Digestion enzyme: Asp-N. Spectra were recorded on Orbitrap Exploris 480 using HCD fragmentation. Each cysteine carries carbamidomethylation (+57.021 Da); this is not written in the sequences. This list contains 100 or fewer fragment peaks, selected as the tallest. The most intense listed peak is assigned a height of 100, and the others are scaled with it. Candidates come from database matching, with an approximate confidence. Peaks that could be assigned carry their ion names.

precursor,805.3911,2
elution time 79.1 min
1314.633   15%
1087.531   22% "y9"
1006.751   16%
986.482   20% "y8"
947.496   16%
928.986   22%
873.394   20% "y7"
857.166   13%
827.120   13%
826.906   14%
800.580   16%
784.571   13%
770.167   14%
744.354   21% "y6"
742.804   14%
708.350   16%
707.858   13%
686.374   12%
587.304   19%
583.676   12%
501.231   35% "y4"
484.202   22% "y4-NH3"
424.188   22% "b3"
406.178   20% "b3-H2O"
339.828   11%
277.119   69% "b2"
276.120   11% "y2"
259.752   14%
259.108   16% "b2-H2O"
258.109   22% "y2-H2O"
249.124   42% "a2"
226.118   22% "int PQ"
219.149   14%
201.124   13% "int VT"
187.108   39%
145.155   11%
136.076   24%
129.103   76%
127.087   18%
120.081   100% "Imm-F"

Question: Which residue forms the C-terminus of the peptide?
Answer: E (glutamate).

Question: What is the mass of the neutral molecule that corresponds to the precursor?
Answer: Mass (neutral) 1608.768 Da, computed as (m/z − 1.00728) × 2.

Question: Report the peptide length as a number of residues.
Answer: 13 residues long.

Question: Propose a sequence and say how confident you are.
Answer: EFFVTLEKDPQQE
ID confidence: 0.99

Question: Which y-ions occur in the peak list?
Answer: y2, y4, y6, y7, y8 and y9.

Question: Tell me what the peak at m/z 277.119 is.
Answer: m/z 277.119 is b2: the first 2 residues (EF), charge 1+.

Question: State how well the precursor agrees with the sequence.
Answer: The theoretical value, m/z 805.3909, yields a relative error of +0.3 ppm.